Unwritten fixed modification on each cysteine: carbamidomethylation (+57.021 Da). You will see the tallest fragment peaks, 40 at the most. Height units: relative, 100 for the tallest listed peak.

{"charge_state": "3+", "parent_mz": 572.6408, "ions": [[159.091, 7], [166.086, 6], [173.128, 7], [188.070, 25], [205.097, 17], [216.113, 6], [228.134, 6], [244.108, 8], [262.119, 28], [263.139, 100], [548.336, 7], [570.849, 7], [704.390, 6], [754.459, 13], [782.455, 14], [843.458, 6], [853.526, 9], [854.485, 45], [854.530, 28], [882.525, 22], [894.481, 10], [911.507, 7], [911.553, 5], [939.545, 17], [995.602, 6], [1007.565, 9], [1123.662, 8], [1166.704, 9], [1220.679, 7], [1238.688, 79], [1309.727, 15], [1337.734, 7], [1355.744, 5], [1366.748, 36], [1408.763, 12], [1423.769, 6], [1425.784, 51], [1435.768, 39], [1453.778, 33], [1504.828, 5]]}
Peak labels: 166.086 y(1) +F; 263.139 y(2) +P; 854.485 b(7); 911.507 b(8) +G; 1123.662 b(10) +IV; 1238.688 b(11) +D; 1309.727 b(12) +A; 1366.748 b(13) +G; 1453.778 b(14) +S; 894.481 b(8)-NH3; 1007.565 b(9)-NH3; 1220.679 b(11)-H2O; 1435.768 b(14)-H2O; 1425.784 a(14)
Putative peptide: LARERIDGIVDAGSPF
Confidence: 99%
Theoretical neutral mass: 1714.9002 Da
Mass error: +0.2 ppm
Share of listed intensity explained: 61%
Bonds covered: 8 of 15
Observed mass: 1714.901 Da
Peptide ends: one end was not made by the enzyme

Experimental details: Organism of origin: Caenorhabditis elegans. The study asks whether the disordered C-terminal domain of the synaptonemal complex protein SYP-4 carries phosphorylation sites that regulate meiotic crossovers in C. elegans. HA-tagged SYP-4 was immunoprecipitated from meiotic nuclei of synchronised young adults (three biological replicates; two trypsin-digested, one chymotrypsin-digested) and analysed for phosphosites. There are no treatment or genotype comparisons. The sample: strain: syp-4::ha(ie29); gfp::cosa-1(meIs8); genotype: HA-tagged SYP-4, GFP-tagged COSA-1; material: meiotic nuclei from germline; time: young adult (48 hours after L1); medium: peptone-enriched nematode growth medium with E. coli OP50; treatment: bait: anti-HA antibody (SYP-4::HA); extract: anti-HA immunoprecipitation, in-gel digestion. Proteolysis: chymotrypsin.